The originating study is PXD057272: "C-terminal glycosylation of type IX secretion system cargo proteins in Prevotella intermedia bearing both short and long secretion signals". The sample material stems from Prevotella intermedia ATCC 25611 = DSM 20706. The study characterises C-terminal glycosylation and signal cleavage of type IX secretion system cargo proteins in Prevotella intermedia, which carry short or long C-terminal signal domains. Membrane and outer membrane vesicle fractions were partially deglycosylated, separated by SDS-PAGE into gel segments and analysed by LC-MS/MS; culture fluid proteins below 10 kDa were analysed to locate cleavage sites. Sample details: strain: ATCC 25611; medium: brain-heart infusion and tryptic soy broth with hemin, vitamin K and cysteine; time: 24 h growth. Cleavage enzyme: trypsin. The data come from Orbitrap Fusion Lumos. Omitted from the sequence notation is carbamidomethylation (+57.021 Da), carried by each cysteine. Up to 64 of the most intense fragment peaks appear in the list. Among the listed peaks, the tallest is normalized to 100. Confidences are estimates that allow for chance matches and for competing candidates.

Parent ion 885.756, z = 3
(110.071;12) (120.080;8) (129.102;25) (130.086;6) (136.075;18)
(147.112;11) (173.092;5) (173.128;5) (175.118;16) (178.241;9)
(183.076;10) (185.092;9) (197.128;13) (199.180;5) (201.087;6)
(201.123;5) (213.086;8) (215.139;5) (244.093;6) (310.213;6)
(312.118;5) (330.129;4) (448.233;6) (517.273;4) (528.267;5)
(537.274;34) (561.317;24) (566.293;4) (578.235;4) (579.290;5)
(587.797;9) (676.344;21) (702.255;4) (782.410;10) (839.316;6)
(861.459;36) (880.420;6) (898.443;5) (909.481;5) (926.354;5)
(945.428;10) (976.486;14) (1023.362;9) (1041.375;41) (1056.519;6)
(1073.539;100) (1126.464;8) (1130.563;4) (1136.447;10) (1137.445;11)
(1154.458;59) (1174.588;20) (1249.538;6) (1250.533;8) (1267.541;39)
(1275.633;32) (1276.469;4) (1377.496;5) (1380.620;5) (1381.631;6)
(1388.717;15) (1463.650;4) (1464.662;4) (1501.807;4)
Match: [Acetyl]-ASEENEHSDIIITTPDGKDILCR (prob. 0.90)
Mods: acetylation on the N-terminus | Molecular formula: C110H179N31O43S | Theoretical neutral mass: 2654.2494 Da | Share of listed intensity explained: 80% | Bonds covered: 17 of 22 | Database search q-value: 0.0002 | Neutral mass: 2654.246 Da
Ion assignments:
  175.118 y1
  448.233 y3
  561.317 y4
  676.344 y5
  861.459 y7
  976.486 y8
  1073.539 y9
  537.274 y9^2+
  1174.588 y10
  587.797 y10^2+
  1275.633 y11
  1388.717 y12
  1501.807 y13
  201.087 b2
  330.129 b3
  702.255 b6
  839.316 b7
  926.354 b8
  1041.375 b9
  1154.458 b10
  1267.541 b11
  1380.620 b12
  1056.519 y9-NH3
  528.267 y9-H2O^2+
  183.076 b2-H2O
  312.118 b3-H2O
  1023.362 b9-H2O
  1136.447 b10-H2O
  1249.538 b11-H2O
  1463.650 b13-H2O
  173.092 a2
  1126.464 a10
  185.092 internal PD-CO
  197.128 internal IT-H2O
  213.086 internal PD
  215.139 internal IT
  244.093 internal EN
  110.071 immonium H
  1137.445 b10-H2O iso1
  1250.533 b11-H2O iso1
  1381.631 b12 iso1
  1464.662 b13-H2O iso1